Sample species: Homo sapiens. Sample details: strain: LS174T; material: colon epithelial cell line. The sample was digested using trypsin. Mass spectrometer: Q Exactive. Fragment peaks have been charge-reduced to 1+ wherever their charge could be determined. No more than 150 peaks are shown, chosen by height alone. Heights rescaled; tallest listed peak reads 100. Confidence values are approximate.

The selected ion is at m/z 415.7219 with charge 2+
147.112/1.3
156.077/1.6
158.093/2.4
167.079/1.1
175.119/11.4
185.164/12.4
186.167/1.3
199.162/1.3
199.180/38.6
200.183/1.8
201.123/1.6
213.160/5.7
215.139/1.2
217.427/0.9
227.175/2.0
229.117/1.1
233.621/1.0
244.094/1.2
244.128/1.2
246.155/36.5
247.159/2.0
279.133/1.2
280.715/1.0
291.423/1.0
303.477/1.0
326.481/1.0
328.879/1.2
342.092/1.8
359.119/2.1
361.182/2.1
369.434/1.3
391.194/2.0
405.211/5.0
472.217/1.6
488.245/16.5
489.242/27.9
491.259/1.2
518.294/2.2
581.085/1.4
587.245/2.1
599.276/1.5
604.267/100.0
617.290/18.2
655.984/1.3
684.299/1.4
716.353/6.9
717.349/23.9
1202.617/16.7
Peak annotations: 175.119 = y1, 246.155 = y2, 361.182 = y3, 489.242 = y4, 604.267 = y5, 717.349 = y6, 227.175 = b2, 158.093 = y1-NH3, 472.217 = y4-NH3, 587.245 = y5-NH3, 199.180 = a2, 201.123 = internal ID-CO, 229.117 = internal ID, 244.094 = internal DQ, 359.119 = internal DQD, 200.183 = a2 isotope, 247.159 = y2 isotope
Top hit: LIDQDAR - high
Mods: none
Monoisotopic mass: 829.4294 Da
Precursor mass error: -0.2 ppm
Matched intensity: 70%
Cleavages seen: 6 of 6
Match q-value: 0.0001
Protein: Annexin A2 (ANXA2, P07355)
Organism: Homo sapiens
Specificity: one end was not made by the enzyme
Order taken from the database: none